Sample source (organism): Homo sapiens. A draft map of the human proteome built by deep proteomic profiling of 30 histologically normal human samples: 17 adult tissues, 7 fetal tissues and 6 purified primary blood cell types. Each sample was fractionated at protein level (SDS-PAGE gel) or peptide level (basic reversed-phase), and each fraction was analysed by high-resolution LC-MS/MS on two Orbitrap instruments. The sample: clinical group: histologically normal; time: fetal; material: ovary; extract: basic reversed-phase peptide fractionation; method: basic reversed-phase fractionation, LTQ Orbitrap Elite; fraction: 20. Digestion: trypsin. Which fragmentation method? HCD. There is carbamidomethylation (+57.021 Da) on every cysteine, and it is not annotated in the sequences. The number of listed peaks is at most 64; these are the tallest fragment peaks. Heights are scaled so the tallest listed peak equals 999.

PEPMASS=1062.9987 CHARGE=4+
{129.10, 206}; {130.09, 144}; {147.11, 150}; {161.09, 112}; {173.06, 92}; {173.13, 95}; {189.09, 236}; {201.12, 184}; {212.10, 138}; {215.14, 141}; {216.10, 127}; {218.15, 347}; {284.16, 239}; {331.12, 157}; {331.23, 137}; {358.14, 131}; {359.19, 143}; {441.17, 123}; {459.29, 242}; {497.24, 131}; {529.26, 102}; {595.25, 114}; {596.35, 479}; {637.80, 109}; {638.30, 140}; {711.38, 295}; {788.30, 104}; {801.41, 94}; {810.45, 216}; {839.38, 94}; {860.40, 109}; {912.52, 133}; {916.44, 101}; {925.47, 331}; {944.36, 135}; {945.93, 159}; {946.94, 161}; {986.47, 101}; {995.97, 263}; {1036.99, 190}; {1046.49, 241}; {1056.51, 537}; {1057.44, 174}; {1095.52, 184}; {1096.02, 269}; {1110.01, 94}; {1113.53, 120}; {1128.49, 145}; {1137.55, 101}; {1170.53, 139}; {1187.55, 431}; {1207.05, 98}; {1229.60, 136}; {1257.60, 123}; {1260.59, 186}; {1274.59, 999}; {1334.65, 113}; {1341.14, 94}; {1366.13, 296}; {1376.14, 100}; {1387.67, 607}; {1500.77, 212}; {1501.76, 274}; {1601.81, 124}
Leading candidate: TSLGPNGLDKM[Oxidation]MVDKDGDVTVTNDGATILSMMDVDHQIAK - 0.60; else TSLGPNGLDKMM[Oxidation]VDKDGDVTVTNDGATILSMMDVDHQIAK - 0.30
The doubt is over which residue is modified.
From protein: T-complex protein 1 subunit epsilon (CCT5, P48643)
Position in protein: 50-89
Species: Homo sapiens
Measured neutral mass: 4247.966 Da
Annotated peaks, assuming the first:
{129.10, 206} = y1-H2O; {130.09, 144} = y1-NH3; {147.11, 150} = y1; {161.09, 112} = a2; {173.06, 92} = internal-DG; {173.13, 95} = unassigned; {189.09, 236} = b2; {201.12, 184} = y2-NH3; {212.10, 138} = internal-PN; {215.14, 141} = internal-TI; {216.10, 127} = internal-TN; {218.15, 347} = y2; {284.16, 239} = b3-H2O; {331.12, 157} = internal-TND; {331.23, 137} = y3; {358.14, 131} = internal-NDGA; {359.19, 143} = b4; {441.17, 123} = unassigned; {459.29, 242} = y4; {497.24, 131} = internal-PNGLD; {529.26, 102} = unassigned; {595.25, 114} = unassigned; {596.35, 479} = y5; {637.80, 109} = y11++; {638.30, 140} = y11++ M+1; {711.38, 295} = y6; {788.30, 104} = unassigned; {801.41, 94} = y14++; {810.45, 216} = y7; {839.38, 94} = unassigned; {860.40, 109} = unassigned; {912.52, 133} = unassigned; {916.44, 101} = unassigned; {925.47, 331} = y8; {944.36, 135} = unassigned; {945.93, 159} = b18++; {946.94, 161} = unassigned; {986.47, 101} = b19-H2O++; {995.97, 263} = unassigned; {1036.99, 190} = b20-H2O++; {1046.49, 241} = unassigned; {1056.51, 537} = y9; {1057.44, 174} = unassigned; {1095.52, 184} = b21++; {1096.02, 269} = b21++ M+1; {1110.01, 94} = unassigned; {1113.53, 120} = b11-NH3; {1128.49, 145} = unassigned; {1137.55, 101} = unassigned; {1170.53, 139} = unassigned; {1187.55, 431} = y10; {1207.05, 98} = unassigned; {1229.60, 136} = unassigned; {1257.60, 123} = y24-NH3++; {1260.59, 186} = b24++; {1274.59, 999} = y11; {1334.65, 113} = unassigned; {1341.14, 94} = unassigned; {1366.13, 296} = b27-H2O++; {1376.14, 100} = unassigned; {1387.67, 607} = y12; {1500.77, 212} = y13; {1501.76, 274} = y13 M+1; {1601.81, 124} = y14